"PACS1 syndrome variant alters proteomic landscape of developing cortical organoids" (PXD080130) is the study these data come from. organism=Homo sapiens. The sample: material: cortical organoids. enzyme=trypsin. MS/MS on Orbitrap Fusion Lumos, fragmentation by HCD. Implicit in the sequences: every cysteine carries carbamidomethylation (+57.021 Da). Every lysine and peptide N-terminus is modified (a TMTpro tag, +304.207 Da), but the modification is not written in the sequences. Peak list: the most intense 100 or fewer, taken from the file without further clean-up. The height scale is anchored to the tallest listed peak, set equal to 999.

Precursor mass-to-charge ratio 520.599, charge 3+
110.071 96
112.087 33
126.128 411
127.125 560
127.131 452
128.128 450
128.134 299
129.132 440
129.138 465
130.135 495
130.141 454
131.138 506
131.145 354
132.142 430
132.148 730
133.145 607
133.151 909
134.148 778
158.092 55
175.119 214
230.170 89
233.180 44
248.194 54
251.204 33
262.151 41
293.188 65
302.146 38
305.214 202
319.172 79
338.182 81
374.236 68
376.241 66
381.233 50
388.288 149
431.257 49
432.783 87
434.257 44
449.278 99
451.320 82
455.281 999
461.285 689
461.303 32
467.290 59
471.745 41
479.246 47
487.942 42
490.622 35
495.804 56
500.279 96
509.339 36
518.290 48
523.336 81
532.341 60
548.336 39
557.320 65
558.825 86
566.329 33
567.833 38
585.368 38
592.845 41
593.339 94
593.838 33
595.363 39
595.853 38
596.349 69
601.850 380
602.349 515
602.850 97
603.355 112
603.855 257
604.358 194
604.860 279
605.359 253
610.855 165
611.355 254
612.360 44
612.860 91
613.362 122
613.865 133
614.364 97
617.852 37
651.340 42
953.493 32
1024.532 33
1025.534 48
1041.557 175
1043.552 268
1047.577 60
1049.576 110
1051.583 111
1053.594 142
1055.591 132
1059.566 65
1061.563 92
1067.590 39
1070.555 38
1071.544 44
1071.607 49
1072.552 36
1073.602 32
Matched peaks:
ion	m/z
imm R-NH3	112.087
tag reporter	126.128
tag reporter	127.125
tag reporter	127.131
tag reporter	128.128
tag reporter	128.134
tag reporter	129.132
tag reporter	129.138
tag reporter	130.135
tag reporter	130.141
tag reporter	131.138
tag reporter	131.145
tag reporter	132.142
tag reporter	132.148
tag reporter	133.145
tag reporter	133.151
tag reporter	134.148
y1-NH3+	158.092
y1+	175.119
y2+	262.151
y3-NH3+	302.146
cleaved tag	305.214
y3+	319.172
y4++	376.241
b2-H3PO4+	431.257
y5++	432.783
y6-H3PO4++	467.290
parent-H3PO4+++	487.942
y7-H3PO4++	495.804
y7-NH3+	1071.544
y7-NH3+ iso1	1072.552
Call: S(ph)GS(ph)IKGSR
Reliability: fairly high, 90%
PTMs: phosphorylation on S1 and phosphorylation on S3
Share of listed intensity explained: 53%
Cleavages seen: 5 of 7
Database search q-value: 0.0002
Protein match: Serine/arginine-rich splicing factor 7 (SRSF7, Q16629)
Location: 181-188
Order not fixed by the main ion series: S1-S3